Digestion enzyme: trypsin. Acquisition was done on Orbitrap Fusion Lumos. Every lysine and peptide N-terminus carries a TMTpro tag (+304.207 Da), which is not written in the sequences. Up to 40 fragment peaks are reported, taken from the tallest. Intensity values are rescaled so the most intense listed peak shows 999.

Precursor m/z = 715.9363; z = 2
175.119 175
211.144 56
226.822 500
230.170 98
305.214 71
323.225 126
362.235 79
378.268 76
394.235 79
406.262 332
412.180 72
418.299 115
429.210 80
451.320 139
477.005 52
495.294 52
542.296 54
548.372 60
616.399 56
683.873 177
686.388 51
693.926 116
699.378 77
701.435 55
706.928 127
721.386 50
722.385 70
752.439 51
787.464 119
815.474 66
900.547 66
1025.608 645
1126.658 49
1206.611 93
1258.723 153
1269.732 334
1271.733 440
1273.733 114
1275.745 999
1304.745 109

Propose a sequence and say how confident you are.
TPLNGIVGLSR, probability 99%

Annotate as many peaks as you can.
- y1, 175.12
- whole tag, 305.21
- a1, 378.27
- b1, 406.26
- int. PLNGI, 495.29
- b3, 616.40
- y7, 701.44
- p-H2O 2+, 706.93
- b5, 787.46
- y8, 815.47
- b6, 900.55
- y10, 1025.61

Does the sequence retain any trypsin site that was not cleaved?
None present.

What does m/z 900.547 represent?
You are looking at b6 at m/z 900.547, which corresponds to the first 6 residues (TPLNGI), charge 1+.